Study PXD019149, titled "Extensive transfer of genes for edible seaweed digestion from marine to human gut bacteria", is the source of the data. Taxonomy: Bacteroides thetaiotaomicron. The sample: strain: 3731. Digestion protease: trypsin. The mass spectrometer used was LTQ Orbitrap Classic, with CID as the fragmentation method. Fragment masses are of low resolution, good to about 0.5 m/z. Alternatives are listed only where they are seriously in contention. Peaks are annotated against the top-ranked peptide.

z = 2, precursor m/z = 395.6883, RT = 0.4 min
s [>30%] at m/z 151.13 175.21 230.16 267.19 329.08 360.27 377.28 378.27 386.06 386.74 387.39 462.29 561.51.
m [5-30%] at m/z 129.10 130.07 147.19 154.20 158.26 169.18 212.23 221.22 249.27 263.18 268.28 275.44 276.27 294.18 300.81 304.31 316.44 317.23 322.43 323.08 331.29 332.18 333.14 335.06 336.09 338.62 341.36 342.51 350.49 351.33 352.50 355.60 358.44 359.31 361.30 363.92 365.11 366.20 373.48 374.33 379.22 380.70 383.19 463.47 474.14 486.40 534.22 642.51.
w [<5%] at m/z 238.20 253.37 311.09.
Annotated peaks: 175.21: y1 +R, 304.31: y2 +E, 462.29: y4 +AS, 561.51: y5 +V, 230.16: b2 +DN, 329.08: b3 +V, 158.26: y1-NH3, 212.23: b2-H2O, 383.19: b4-NH3, 386.74: precursor-H2O^2+, 463.47: y4 isotope
ID: DNVASER
Chance of being right: 0.95
PTMs: none
Elemental formula: C30H51N11O14
Calculated mass: 789.3617 Da
Mass error: +0.4 ppm